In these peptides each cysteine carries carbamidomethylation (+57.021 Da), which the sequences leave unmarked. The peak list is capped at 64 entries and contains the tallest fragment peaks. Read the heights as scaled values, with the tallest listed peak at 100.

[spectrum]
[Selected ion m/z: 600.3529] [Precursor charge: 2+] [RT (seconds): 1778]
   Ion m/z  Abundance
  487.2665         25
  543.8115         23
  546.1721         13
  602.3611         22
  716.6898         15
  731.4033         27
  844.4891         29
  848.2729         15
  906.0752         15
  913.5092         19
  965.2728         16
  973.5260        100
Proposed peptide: LIELEEGLKR
Conf.: 0.99
Calculated monoisotopic mass: 1198.6921 Da; Cleavages seen: 5 of 9; Neutral mass: 1198.691 Da
Ions assigned: 487.2665 -> y8^2, 543.8115 -> y9^2, 602.3611 -> y5, 731.4033 -> y6, 844.4891 -> y7, 973.5260 -> y8

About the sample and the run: organism=Arabidopsis thaliana. Sample details: strain: Col-0; time: 2.5 weeks growth; medium: soil, 16 hour photoperiod. Digestion was done with trypsin. Instrument for these spectra: Q Exactive.